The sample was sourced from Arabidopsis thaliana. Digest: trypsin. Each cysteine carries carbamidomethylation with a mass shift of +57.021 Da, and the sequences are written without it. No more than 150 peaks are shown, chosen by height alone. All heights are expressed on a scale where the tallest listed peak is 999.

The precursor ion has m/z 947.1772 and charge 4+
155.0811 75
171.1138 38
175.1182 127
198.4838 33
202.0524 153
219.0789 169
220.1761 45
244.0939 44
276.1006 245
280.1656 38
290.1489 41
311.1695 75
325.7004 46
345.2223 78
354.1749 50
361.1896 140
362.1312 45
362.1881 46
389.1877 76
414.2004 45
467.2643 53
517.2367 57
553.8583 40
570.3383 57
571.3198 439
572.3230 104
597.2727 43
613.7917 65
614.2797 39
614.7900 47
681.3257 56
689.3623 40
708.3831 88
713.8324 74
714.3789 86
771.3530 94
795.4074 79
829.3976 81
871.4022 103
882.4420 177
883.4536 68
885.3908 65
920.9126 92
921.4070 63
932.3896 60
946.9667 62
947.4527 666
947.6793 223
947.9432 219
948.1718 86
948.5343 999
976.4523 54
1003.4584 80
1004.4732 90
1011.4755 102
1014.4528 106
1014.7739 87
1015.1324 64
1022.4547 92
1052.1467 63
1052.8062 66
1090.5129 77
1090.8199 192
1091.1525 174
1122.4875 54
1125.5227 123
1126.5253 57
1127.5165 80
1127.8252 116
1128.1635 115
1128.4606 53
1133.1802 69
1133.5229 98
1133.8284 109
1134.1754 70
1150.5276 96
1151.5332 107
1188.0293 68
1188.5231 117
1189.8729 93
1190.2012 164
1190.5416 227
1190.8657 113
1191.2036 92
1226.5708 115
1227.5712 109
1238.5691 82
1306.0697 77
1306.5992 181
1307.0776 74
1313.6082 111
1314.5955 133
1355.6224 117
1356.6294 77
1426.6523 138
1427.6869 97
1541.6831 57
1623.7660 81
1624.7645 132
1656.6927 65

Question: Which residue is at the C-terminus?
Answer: Arginine, written R.

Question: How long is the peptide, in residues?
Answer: A total of 35 residues.

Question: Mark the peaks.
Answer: [(155.0811, "b2-64"), (171.1138, "int(GL)"), (175.1182, "y1"), (219.0789, "b2"), (244.0939, "int(QD)"), (276.1006, "b3"), (345.2223, "y3"), (361.1896, "a4"), (389.1877, "b4"), (414.2004, "int(GLQD)"), (517.2367, "b5"), (571.3198, "y5"), (572.3230, "y5 13C"), (613.7917, "y11(2+)"), (614.2797, "y17(3+)"), (708.3831, "y6"), (713.8324, "y13(2+)"), (771.3530, "y14(2+)"), (795.4074, "y7"), (882.4420, "y8"), (885.3908, "y16(2+)"), (920.9126, "y17(2+)"), (921.4070, "y17(2+) 13C"), (1011.4755, "y9"), (1014.4528, "y28(3+)"), (1052.1467, "y29(3+)"), (1122.4875, "y21-17(2+)"), (1125.5227, "y10"), (1126.5253, "y10 13C"), (1133.1802, "y31(3+)"), (1133.5229, "y31(3+) 13C"), (1188.0293, "y22(2+)"), (1188.5231, "y22(2+) 13C"), (1189.8729, "y33(3+)"), (1190.2012, "y33(3+) 13C"), (1190.5416, "y33(3+) 13C2"), (1190.8657, "y33(3+) 13C3"), (1226.5708, "y11"), (1227.5712, "y11 13C"), (1306.0697, "y24(2+)"), (1355.6224, "y12"), (1356.6294, "y12 13C"), (1426.6523, "y13"), (1541.6831, "y14"), (1656.6927, "y15")]

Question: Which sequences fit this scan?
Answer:
- AM[+15.9949]GLQDIDESVHVNAFSDALDDAETNESSHPEGIR [99%]